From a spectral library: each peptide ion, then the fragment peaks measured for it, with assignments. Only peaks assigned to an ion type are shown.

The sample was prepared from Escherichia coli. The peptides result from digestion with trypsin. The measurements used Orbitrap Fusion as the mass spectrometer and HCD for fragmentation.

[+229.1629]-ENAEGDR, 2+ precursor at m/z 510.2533
m/z 112.087 (7)(imm R-NH3) m/z 158.092 (18)(y_1-NH3) m/z 175.119 (100)(y_1)
m/z 273.119 (9)(y_2-NH3) m/z 315.130 (6)(int. NAE) m/z 330.141 (12)(y_3-NH3)
m/z 331.224 (11)(a_1) m/z 347.167 (34)(y_3) m/z 359.219 (26)(b_1)
m/z 445.266 (4)(a_2) m/z 473.262 (22)(b_2) m/z 476.208 (4)(y_4)
m/z 501.249 (12)(parent-H2O++) m/z 501.741 (16)(parent-NH3++) m/z 516.304 (15)(a_3)
m/z 544.299 (33)(b_3) m/z 547.247 (10)(y_5) m/z 644.263 (9)(y_6-NH3)
m/z 645.346 (15)(a_4) m/z 661.289 (25)(y_6) m/z 673.341 (40)(b_4)
m/z 730.362 (16)(b_5) m/z 827.379 (4)(b_6-H2O) m/z 845.389 (51)(b_6)
Confidence: 0.99

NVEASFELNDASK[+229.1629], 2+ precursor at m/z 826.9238
m/z 120.081 (15)(imm F) m/z 186.123 (100)(a_2) m/z 197.092 (10)(b_2-NH3)
m/z 201.087 (9)(int. EA) m/z 207.112 (12)(int. SF-CO) m/z 214.118 (63)(b_2)
m/z 230.077 (13)(int. ND) m/z 235.107 (9)(int. SF) m/z 277.118 (12)(int. FE)
m/z 301.114 (13)(int. NDA) m/z 326.134 (11)(b_3-NH3) m/z 343.161 (42)(b_3)
m/z 364.150 (9)(int. SFE) m/z 376.282 (40)(y_1) m/z 397.171 (10)(b_4-NH3)
m/z 414.198 (10)(b_4) m/z 463.314 (55)(y_2) m/z 534.351 (80)(y_3)
m/z 649.378 (39)(y_4) m/z 746.394 (9)(y_5-NH3) m/z 763.420 (67)(y_5)
m/z 876.504 (55)(y_6) m/z 987.535 (11)(y_7-H2O) m/z 1005.546 (37)(y_7)
m/z 1152.615 (23)(y_8) m/z 1239.647 (27)(y_9) m/z 1310.684 (15)(y_10)
m/z 1439.728 (7)(y_11)
Confidence: 0.99